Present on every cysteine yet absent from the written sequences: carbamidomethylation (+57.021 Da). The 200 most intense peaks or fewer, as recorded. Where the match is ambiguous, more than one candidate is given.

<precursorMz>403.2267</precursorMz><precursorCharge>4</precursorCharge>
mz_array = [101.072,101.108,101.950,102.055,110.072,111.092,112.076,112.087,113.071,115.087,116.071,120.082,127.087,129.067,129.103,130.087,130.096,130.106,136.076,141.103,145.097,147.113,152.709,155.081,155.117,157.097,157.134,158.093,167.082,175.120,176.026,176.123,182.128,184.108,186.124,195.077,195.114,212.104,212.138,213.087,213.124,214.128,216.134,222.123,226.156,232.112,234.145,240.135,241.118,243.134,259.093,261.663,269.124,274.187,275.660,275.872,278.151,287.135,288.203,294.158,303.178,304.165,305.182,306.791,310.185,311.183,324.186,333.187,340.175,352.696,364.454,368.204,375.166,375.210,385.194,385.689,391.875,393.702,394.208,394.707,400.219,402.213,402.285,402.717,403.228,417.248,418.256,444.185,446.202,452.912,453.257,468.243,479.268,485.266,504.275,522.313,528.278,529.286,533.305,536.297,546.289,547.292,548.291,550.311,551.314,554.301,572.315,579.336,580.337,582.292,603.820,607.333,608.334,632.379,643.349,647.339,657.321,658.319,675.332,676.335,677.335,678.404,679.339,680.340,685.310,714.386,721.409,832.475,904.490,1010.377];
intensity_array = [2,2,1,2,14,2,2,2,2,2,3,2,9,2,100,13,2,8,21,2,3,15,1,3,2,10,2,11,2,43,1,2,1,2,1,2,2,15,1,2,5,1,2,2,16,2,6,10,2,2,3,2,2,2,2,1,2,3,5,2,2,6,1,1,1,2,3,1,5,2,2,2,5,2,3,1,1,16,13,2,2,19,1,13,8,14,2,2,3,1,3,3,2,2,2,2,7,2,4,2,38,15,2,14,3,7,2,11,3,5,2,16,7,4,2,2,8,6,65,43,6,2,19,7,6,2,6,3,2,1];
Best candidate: VGPGRPAAPKPNYASK
Estimated confidence: 0.99
Mods: none
Theoretical neutral mass: 1608.8736 Da
Error: +2.5 ppm
Share of listed intensity explained: 36%
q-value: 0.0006
Protein: DUF500 and SH3 domain-containing protein (NCU03888, Q7RZD9)
Organism: Neurospora crassa
Neutral mass: 1608.878 Da
Order not shown by the fragments: G4-R5, P6-A8, P9-K10
Assigned peaks:
- Imm-K, 101.108
- Imm-R-NH3, 112.087
- a2, 129.103
- y1-NH3, 130.087
- a2 iso1, 130.106
- Imm-Y, 136.076
- y1, 147.113
- b2, 157.097
- int GPG, 212.104
- y2-H2O, 216.134
- a3, 226.156
- y2, 234.145
- int PAA, 240.135
- y3, 305.182
- b10+++, 311.183
- y6++, 340.175
- int GPGR, 368.204
- int PNY, 375.166
- p++++, 403.228
- int PNYA, 446.202
- y13+++, 452.912
- y4, 468.243
- y9-H2O++, 479.268
- y14+++, 485.266
- y15+++, 504.275
- int PGRPAA, 550.311
- int PGRPAA iso1, 551.314
- y11++, 572.315
- y5, 582.292
- y6, 679.339
- y6 iso1, 680.340
- y8, 904.490

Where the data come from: The specimen is from Neurospora crassa. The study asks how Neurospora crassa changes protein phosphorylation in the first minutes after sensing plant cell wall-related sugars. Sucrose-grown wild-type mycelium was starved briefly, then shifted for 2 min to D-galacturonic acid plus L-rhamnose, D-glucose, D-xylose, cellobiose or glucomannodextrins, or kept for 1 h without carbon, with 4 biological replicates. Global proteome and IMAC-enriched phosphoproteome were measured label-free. The proteins underwent trypsin digestion. Source instrument: Q Exactive.